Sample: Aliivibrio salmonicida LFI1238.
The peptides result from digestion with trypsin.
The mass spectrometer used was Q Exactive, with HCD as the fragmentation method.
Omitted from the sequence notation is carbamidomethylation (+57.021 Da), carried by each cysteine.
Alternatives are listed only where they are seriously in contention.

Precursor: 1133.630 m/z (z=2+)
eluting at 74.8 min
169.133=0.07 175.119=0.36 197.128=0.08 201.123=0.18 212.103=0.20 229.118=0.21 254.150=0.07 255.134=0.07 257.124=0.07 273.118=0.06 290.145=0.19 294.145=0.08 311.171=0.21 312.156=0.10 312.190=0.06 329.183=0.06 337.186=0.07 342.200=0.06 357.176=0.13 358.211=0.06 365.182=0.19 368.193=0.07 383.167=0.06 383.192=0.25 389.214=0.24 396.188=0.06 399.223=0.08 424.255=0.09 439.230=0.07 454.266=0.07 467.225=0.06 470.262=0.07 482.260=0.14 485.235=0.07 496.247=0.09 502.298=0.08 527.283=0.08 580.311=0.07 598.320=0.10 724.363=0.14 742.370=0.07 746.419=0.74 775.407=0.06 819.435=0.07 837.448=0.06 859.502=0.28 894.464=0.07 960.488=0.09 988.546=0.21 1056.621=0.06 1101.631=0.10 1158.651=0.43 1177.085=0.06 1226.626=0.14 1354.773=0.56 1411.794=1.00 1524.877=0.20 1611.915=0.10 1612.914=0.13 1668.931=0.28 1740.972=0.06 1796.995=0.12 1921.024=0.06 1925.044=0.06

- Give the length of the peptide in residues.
  The peptide has 23 residues.

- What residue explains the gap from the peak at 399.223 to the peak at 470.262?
  Gap of 71.039 observed, consistent with residue mass 71.037 for alanine (A).

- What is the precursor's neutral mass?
  Multiplying (m/z − 1.00728) by 2 gives a neutral mass of 2265.245 Da.

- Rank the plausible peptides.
  DLIGAGAGSLGPVGLELPFIVDR [99%]

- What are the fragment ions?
  169.133 int(PV-CO), 175.119 y1, 197.128 int(PV), 201.123 a2, 229.118 b2, 254.150 int(GPV), 257.124 int(GAGA), 273.118 y2-NH3, 290.145 y2, 311.171 int(GPVG), 329.183 int(AGSL), 342.200 b3, 358.211 int(LPF), 389.214 y3, 399.223 b4, 470.262 b5, 502.298 y4, 527.283 b6, 580.311 b7-H2O, 598.320 b7, 724.363 b9-H2O, 742.370 b9, 746.419 y6, 837.448 b10-H2O, 859.502 y7, 894.464 b11-H2O, 988.546 y8, 1101.631 y9, 1158.651 y10, 1354.773 y12, 1411.794 y13, 1524.877 y14, 1611.915 y15, 1612.914 y15 isotope, 1668.931 y16, 1796.995 y18, 1925.044 y20

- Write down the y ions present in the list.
  y1, y2, y3, y4, y6, y7, y8, y9, y10, y12, y13, y14, y15, y16, y18 and y20.

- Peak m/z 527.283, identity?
  m/z 527.283 represents b6, namely the first 6 residues (DLIGAG), charge 1+.

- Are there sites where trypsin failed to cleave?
  Zero missed sites.

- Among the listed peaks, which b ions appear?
  b2, b3, b4, b5, b6, b7 and b9.